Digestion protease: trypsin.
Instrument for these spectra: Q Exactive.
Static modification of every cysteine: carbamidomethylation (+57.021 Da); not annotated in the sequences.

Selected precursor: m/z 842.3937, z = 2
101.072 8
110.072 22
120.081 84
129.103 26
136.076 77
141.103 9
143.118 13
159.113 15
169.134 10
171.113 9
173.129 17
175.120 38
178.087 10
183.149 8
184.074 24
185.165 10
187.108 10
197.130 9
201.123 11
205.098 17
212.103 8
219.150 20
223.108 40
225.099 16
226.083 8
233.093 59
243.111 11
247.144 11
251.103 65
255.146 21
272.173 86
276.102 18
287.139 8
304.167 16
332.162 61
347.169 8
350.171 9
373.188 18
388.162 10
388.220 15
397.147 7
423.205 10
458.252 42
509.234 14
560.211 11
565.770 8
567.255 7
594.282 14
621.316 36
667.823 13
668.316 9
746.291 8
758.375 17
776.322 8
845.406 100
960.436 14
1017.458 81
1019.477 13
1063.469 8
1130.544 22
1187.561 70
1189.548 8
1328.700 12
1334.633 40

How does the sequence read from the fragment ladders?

The precursor has m/z 842.3937 and charge 2+, which gives a neutral mass of 1682.773 Da.

y ladder (C-terminus first), start = water + proton (19.018):
y1 175.120: +156.102 = R
y2 272.173: +97.053 = P
y3 458.252: +186.079 = W
y4 621.316: +163.064 = Y
y5 758.375: +137.059 = H
y6 845.406: +87.031 = S
y7 960.436: +115.030 = D
y8 1017.458: +57.022 = G
y9 1130.544: +113.086 = L/I
y10 1187.561: +57.017 = G
y11 1334.633: +147.072 = F
From the final y ion to the whole peptide (MH+): 349.15 = a gap that fits W + Y (order open)

b series, reading in from the N-terminus, initial value a proton (1.007):
b2 251.103: +250.096 = a gap that fits S + Y (order open)
b3 350.171: +99.068 = V

Together the steps give <gap 250.096>VFGLGDSHYWPR, with each open stretch written as its mass. Each L may be isoleucine.

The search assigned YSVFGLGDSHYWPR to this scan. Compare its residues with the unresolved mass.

250.096 Da is YS, whose residues add up to 250.095.
The whole peptide comes to 1682.784 Da, against 1682.773 measured.

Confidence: fairly high, 90%
What each peak is: 175.12 = y1; 272.17 = y2; 458.25 = y3; 621.32 = y4; 758.38 = y5; 845.41 = y6; 960.44 = y7; 1017.46 = y8; 509.23 = y8^2; 1130.54 = y9; 565.77 = y9^2; 1187.56 = y10; 594.28 = y10^2; 1334.63 = y11; 667.82 = y11^2; 251.10 = b2; 350.17 = b3; 255.15 = y2-17; 233.09 = b2-18; 332.16 = b3-18; 223.11 = a2; 143.12 = internal GL-28; 159.11 = internal SV-28; 171.11 = internal GL; 187.11 = internal SV; 205.10 = internal FG; 219.15 = internal VF-28; 225.10 = internal SH; 247.14 = internal VF; 304.17 = internal VFG; 388.16 = internal SHY; 397.15 = internal GDSH; 110.07 = imm. H; 120.08 = imm. F; 136.08 = imm. Y